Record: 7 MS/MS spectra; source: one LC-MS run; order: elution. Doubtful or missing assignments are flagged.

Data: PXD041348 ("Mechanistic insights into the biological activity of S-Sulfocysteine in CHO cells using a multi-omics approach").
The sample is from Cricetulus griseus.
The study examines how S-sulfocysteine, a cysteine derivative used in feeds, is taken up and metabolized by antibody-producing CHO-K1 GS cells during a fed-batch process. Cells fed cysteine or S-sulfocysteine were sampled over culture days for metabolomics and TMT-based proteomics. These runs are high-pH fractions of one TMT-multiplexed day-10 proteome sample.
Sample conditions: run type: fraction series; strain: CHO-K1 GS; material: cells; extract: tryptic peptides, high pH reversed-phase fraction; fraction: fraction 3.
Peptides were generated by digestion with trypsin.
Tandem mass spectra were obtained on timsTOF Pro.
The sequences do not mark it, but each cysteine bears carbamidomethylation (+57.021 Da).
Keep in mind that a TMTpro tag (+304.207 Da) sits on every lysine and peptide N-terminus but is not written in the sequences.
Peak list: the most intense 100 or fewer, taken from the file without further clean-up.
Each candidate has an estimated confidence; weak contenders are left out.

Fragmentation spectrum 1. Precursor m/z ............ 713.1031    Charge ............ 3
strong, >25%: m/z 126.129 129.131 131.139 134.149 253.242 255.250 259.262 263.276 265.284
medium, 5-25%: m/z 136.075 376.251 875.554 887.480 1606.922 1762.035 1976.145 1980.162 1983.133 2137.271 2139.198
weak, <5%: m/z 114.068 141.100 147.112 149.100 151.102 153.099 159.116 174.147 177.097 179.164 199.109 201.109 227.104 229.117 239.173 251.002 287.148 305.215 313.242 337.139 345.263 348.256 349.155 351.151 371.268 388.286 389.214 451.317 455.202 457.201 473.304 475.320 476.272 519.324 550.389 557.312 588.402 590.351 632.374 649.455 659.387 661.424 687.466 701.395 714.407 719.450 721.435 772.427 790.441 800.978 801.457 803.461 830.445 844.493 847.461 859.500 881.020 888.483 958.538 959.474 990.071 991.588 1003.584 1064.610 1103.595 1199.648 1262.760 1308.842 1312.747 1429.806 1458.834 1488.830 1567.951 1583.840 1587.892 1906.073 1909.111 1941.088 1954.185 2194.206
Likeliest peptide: APPMEKPEVVK
Estimated confidence: moderate
Measured neutral mass: 2136.287 Da
Peak identities:
* 134.15 = reporter ion
* 129.13 = reporter ion
* 131.14 = reporter ion
* 126.13 = reporter ion
* 1762.04 = y10+
* 875.55 = y5+
* 376.25 = b1+
* 348.26 = a1+
* 1587.89 = b9+
* 1262.76 = b6+
* 451.32 = y1+
* 305.22 = whole tag
* 550.39 = y2+
* 1488.83 = b8+
* 830.45 = b5+
* 1567.95 = y8+
* 649.46 = y3+
* 473.30 = b2+
* 701.40 = b4+

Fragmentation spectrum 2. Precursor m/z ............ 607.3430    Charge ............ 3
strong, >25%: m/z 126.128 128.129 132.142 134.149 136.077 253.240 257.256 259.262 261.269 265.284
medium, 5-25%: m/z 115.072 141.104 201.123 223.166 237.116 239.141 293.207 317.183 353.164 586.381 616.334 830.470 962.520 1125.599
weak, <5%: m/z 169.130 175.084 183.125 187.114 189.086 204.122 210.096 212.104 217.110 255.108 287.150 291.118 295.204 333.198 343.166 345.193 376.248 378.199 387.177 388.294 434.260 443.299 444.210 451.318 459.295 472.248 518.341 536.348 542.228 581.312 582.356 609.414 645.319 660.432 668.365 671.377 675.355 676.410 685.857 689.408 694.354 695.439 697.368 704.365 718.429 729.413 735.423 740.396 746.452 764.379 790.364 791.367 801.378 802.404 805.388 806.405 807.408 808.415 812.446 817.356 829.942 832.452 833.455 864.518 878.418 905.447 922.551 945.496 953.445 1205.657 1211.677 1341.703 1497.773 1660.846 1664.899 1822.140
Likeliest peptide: GRDLTDYLMK
Estimated confidence: moderate
Measured neutral mass: 1819.007 Da
Peak identities:
* 126.13 = reporter ion
* 128.13 = reporter ion
* 134.15 = reporter ion
* 132.14 = reporter ion
* 136.08 = immonium Y
* 962.52 = b6+
* 1125.60 = b7+
* 317.18 = b3++
* 830.47 = b5-NH3+
* 616.33 = b3-NH3+
* 582.36 = y2+
* 451.32 = y1+
* 945.50 = b6-NH3+
* 729.41 = b4-NH3+
* 695.44 = y3+
* 746.45 = b4+
* 518.34 = b2+

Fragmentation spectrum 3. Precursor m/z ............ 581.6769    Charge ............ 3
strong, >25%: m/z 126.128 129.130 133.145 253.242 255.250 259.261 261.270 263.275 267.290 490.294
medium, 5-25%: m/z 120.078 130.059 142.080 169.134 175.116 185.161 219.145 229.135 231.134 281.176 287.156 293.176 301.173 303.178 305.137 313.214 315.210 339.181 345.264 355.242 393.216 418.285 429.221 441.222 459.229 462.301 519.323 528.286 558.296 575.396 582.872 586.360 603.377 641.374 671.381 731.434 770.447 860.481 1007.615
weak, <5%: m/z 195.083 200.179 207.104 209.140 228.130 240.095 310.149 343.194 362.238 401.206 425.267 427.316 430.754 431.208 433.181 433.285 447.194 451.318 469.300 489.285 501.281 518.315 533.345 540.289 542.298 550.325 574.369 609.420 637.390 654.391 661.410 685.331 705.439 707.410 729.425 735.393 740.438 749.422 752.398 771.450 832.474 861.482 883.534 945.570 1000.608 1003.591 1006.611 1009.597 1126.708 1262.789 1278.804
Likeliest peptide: GQIQEIVLVGGST[Dehydrated]R
Estimated confidence: weak
Close rivals: GQIQEIVLVGGS[Dehydrated]TR (very weak)
Measured neutral mass: 1742.009 Da
Peak identities for the leading candidate:
* 129.13 = reporter ion
* 133.15 = reporter ion
* 126.13 = reporter ion
* 490.29 = b2+
* 603.38 = b3+
* 860.48 = b5+
* 731.43 = b4+
* 671.38 = y7+
* 462.30 = a2+
* 175.12 = y1+
* 459.23 = y5+
* 558.30 = y6+
* 441.22 = y5-H2O+
* 770.45 = y8+
* 362.24 = b1+
* 540.29 = y6-H2O+
* 771.45 = y8+ iso1
* 883.53 = y9+
* 861.48 = b5+ iso1

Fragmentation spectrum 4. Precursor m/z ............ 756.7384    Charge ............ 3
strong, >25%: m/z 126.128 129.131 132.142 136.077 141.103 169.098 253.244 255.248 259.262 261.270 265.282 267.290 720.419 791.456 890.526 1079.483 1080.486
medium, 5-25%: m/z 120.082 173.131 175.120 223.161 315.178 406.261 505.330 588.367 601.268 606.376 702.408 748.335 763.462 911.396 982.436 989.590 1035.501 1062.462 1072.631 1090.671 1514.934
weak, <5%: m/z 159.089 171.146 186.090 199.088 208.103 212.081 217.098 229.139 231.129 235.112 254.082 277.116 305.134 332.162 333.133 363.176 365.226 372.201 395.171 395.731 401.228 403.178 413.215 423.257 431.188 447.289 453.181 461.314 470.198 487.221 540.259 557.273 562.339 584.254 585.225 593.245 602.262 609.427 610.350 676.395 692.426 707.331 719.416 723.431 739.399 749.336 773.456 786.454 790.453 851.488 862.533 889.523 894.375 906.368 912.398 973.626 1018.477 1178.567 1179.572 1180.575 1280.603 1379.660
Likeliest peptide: TVTNAVVTVPAYFNDS[Dehydrated]QR
Estimated confidence: moderate
Close rivals: TVTNAVVTVPAYFND[Dehydrated]SQR (very weak)
Measured neutral mass: 2267.193 Da
Peak identities for the leading candidate:
* 791.46 = b5+
* 1079.48 = y9+
* 720.42 = b4+
* 136.08 = immonium Y
* 129.13 = reporter ion
* 132.14 = reporter ion
* 141.10 = PA-CO internal
* 169.10 = PA internal
* 890.53 = b6+
* 1080.49 = y9+ iso1
* 126.13 = reporter ion
* 120.08 = immonium F
* 505.33 = b2+
* 606.38 = b3+
* 588.37 = b3-H2O+
* 982.44 = y8+
* 911.40 = y7+
* 175.12 = y1+
* 763.46 = a5+
* 702.41 = b4-H2O+
* 748.34 = y6+
* 989.59 = b7+
* 1062.46 = y9-NH3+
* 406.26 = b1+
* 1072.63 = b8-H2O+
* 601.27 = y5+
* 912.40 = y7+ iso1
* 487.22 = y4+
* 332.16 = PAY internal
* 862.53 = a6+
* 894.38 = y7-NH3+
* 470.20 = y4-NH3+
* 773.46 = b5-H2O+
* 692.43 = a4+
* 1179.57 = y10+ iso1
* 1180.58 = y10+ iso2
* 372.20 = y3+
* 235.11 = y4-H2O++
* 749.34 = y6+ iso1
* 1178.57 = y10+

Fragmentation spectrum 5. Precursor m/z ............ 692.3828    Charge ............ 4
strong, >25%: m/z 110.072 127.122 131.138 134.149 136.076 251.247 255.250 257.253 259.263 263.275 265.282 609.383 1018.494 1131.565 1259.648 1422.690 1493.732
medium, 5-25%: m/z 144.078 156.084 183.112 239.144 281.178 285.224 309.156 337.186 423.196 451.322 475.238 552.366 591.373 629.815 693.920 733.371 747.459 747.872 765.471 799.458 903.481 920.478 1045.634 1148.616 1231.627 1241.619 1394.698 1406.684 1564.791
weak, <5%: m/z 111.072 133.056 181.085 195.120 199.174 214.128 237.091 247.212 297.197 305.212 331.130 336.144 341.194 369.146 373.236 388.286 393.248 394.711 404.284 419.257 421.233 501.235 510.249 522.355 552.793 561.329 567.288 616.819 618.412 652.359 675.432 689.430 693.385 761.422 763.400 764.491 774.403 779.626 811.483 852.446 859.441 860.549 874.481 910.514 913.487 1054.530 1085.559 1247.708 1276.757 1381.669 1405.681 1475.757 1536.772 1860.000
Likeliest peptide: FAEHNDLQYAAPGGLIGVGTK
Estimated confidence: very strong
PTMs: only the fixed ones | Theoretical neutral mass: 2765.4998 Da | Precursor error: +0.8 ppm | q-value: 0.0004 | Measured neutral mass: 2765.502 Da
Peak identities:
* 134.15 = reporter ion
* 131.14 = reporter ion
* 127.12 = reporter ion
* 1259.65 = b8+
* 136.08 = immonium Y
* 1422.69 = b9+
* 1018.49 = b6+
* 1131.57 = b7+
* 110.07 = immonium H
* 609.38 = y3+
* 1493.73 = b10+
* 747.46 = y5-H2O+
* 1241.62 = b8-H2O+
* 1564.79 = b11+
* 552.37 = y2+
* 1394.70 = a9+
* 903.48 = b5+
* 765.47 = y5+
* 451.32 = y1+
* 591.37 = y3-H2O+
* 1406.68 = b9-NH3+ iso1
* 652.36 = b3+
* 1536.77 = a11+
* 305.21 = whole tag
* 1405.68 = b9-NH3+
* 501.24 = b6-NH3++
* 860.55 = y6-H2O+

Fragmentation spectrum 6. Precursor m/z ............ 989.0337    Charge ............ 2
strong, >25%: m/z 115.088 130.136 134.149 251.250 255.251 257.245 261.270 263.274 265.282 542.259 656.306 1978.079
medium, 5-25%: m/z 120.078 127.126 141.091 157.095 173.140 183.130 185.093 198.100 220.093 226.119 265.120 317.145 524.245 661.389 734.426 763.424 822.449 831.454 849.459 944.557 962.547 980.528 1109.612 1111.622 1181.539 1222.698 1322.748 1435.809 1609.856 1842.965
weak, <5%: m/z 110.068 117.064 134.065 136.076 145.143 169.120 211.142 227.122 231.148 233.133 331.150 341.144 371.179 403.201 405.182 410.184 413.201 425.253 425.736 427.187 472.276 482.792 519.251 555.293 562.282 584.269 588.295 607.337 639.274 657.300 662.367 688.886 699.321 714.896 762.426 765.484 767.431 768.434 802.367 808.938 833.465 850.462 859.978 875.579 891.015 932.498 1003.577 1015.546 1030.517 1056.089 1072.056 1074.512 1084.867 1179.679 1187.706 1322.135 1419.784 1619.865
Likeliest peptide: TEAGVSIFLVNPQPSN
Estimated confidence: very strong
PTMs: only the fixed ones | Theoretical neutral mass: 1976.0539 Da | Precursor error: -0.6 ppm | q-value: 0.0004 | Measured neutral mass: 1976.053 Da
Peak identities:
* 542.26 = y5+
* 130.14 = reporter ion
* 134.15 = reporter ion
* 656.31 = y6+
* 317.15 = y3+
* 1222.70 = b9+
* 127.13 = reporter ion
* 120.08 = immonium F
* 962.55 = b7+
* 220.09 = y2+
* 1435.81 = b11+
* 1109.61 = b8+
* 980.53 = prec-NH3++
* 524.25 = y5-H2O+
* 831.45 = b6-H2O+
* 849.46 = b6+
* 639.27 = y6-NH3+
* 762.43 = b5+
* 850.46 = b6+ iso1
* 427.19 = y4-H2O+

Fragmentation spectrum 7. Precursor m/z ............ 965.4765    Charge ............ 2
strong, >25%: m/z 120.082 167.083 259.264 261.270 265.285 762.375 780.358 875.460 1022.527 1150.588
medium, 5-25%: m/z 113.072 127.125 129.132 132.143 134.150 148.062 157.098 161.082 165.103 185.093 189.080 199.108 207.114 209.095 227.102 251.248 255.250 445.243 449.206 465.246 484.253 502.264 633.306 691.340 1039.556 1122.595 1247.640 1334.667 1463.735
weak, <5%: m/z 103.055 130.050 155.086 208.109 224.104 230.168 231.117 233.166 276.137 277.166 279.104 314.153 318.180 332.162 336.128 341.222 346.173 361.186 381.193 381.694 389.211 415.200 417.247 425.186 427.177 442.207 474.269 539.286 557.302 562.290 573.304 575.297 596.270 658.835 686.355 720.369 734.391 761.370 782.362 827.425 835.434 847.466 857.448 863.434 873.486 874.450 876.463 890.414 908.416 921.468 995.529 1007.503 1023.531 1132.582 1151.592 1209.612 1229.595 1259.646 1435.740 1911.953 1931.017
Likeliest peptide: CPEALFQPSFLGME
Estimated confidence: very strong
PTMs: only the fixed ones | Theoretical neutral mass: 1928.9337 Da | Precursor error: +2.5 ppm | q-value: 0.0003 | Measured neutral mass: 1928.938 Da
Peak identities:
* 1150.59 = b7+
* 120.08 = immonium F
* 875.46 = b5+
* 1022.53 = b6+
* 780.36 = y7+
* 762.38 = b4+
* 167.08 = PS-H2O internal
* 185.09 = PS internal
* 132.14 = reporter ion
* 134.15 = reporter ion
* 157.10 = PS-CO internal
* 465.25 = b1+
* 129.13 = reporter ion
* 148.06 = y1+
* 127.13 = reporter ion
* 502.26 = PSFLG internal
* 691.34 = b3+
* 449.21 = y4+
* 1122.60 = a7+
* 227.10 = PE internal
* 445.24 = PSFL internal
* 633.31 = PSFLGM internal
* 1463.74 = b10-H2O+
* 199.11 = PE-CO internal
* 1247.64 = b8+
* 1334.67 = b9+
* 876.46 = b5+ iso1
* 332.16 = PSF internal
* 1023.53 = b6+ iso1
* 596.27 = y5+
* 908.42 = y8+
* 847.47 = a5+
* 1151.59 = b7+ iso1
* 130.05 = y1-H2O+
* 890.41 = y8-H2O+
* 318.18 = FLG internal
* 857.45 = b5-H2O+
* 279.10 = y2+
* 1132.58 = b7-H2O+